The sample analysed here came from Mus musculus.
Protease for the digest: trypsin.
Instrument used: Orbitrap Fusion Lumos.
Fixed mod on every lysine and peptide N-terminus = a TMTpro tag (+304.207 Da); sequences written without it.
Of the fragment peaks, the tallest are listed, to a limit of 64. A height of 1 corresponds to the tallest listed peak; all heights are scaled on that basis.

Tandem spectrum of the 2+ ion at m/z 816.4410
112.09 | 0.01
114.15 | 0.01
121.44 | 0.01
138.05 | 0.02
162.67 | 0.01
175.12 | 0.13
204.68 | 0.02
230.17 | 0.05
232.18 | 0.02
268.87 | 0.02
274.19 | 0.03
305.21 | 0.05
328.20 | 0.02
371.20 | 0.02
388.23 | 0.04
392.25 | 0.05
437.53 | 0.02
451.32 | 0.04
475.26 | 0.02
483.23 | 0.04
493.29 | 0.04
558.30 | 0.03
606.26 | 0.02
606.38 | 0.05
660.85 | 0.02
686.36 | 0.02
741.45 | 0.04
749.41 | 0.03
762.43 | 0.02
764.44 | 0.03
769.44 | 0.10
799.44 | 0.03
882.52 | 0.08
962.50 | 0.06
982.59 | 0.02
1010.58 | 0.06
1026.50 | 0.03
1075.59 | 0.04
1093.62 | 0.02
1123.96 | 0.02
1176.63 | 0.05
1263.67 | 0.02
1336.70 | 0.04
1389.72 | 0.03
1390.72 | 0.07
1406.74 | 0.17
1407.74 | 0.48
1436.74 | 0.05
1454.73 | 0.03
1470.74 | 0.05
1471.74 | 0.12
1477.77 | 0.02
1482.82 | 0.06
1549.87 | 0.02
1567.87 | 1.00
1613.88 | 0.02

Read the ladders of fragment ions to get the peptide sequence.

From precursor m/z 816.4410 and charge 2+, the neutral mass comes to 1630.867 Da.

Series: y; read from: C-terminus; start: water plus a proton (19.018):
y1 175.12: +156.10 = R
y2 274.19: +99.07 = V
y3 388.23: +114.04 = N
y4 475.26: +87.03 = S
y ion 1026.50: +551.24 = residues left unassigned
Delta mass, final y ion to intact peptide (MH+): 605.37 = residues left unassigned

b ions in order from the N-terminus, measured from a proton (1.007):
b1 392.25: +391.24 = S with the terminal +304.21
b2 493.29: +101.04 = T
b3 606.38: +113.09 = L/I
b4 769.44: +163.06 = Y
b5 882.52: +113.08 = L/I
b6 1010.58: +128.06 = Q

b 1010.58 plus y 475.26 differs from the neutral mass plus two protons by 147.04 = M(+15.99)

The match is the peptide STLYLQM(+15.99)SNVR. Its calculated mass is 1630.867 Da. The ladders do not distinguish L from I.

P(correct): 0.99
Fragment assignments: imm. R-NH3 at 112.09, y1 at 175.12, y2 at 274.19, intact tag at 305.21, y3-NH3 at 371.20, y3 at 388.23, b1 at 392.25, y4 at 475.26, b2 at 493.29, y5-CH4SO at 558.30, b3 at 606.38, y6-CH4SO at 686.36, a4 at 741.45, b4 at 769.44, y7-CH4SO at 799.44, b5 at 882.52, y8-CH4SO at 962.50, a6 at 982.59, b6 at 1010.58, y8 at 1026.50, y9-CH4SO at 1075.59, b7-CH4SO at 1093.62, y10-CH4SO at 1176.63